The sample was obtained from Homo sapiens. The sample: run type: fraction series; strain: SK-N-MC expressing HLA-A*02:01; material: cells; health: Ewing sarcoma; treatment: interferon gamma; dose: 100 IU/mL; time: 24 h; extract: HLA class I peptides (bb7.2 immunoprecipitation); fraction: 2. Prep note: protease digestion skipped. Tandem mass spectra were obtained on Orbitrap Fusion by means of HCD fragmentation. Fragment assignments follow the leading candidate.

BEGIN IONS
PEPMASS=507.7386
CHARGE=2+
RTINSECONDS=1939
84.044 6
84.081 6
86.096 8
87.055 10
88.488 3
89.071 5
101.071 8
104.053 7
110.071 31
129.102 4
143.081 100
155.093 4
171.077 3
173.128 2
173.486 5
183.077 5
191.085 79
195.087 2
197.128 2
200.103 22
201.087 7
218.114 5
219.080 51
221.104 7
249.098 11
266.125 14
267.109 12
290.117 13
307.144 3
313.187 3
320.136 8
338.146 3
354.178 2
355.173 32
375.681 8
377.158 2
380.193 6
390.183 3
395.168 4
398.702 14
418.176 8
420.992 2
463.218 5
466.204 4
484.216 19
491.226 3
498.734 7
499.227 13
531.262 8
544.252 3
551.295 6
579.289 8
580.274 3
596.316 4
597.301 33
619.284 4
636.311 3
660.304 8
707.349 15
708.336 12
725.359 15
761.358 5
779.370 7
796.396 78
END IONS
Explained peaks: a2 191.09, y7 796.40, b2 219.08, y5 597.30, y3 355.17, Imm-H 110.07, y2-H2O 200.10, y4 484.22, y6 725.36, y6-H2O 707.35, y7 2+ 398.70, int. HQ 266.13, b3 290.12, p-NH3 2+ 499.23, int. EH 267.11, y6-NH3 708.34, int. EH-H2O 249.10, y5-H2O 579.29, Imm-L/I 86.10, Imm-Q 101.07, b4 418.18, b5 531.26, b6 660.30, Imm-M 104.05, y7-NH3 779.37, p-H2O 2+ 498.73, y2-NH3 201.09, int. LEH 380.19, Imm-E-H2O 84.04, y2 218.11, b8 2+ 463.22, int. EHQ 395.17, y4-H2O 466.20, int. AQL 313.19, y3-NH3 338.15, b7-H2O 2+ 390.18, y5-NH3 580.27, y6-H2O 2+ 354.18, int. EHQ-H2O 377.16
Best candidate: SMAQLEHQA (prob. 0.99)
PTMs: none | Precursor mass error: +2.6 ppm | Share of listed intensity explained: 74% | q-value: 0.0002 | Protein match: Pre-mRNA-splicing factor SPF27 (BCAS2, O75934) | Position in protein: 110-118 | Precursor neutral mass: 1013.463 Da | Order not fixed by the main ion series: S1-M2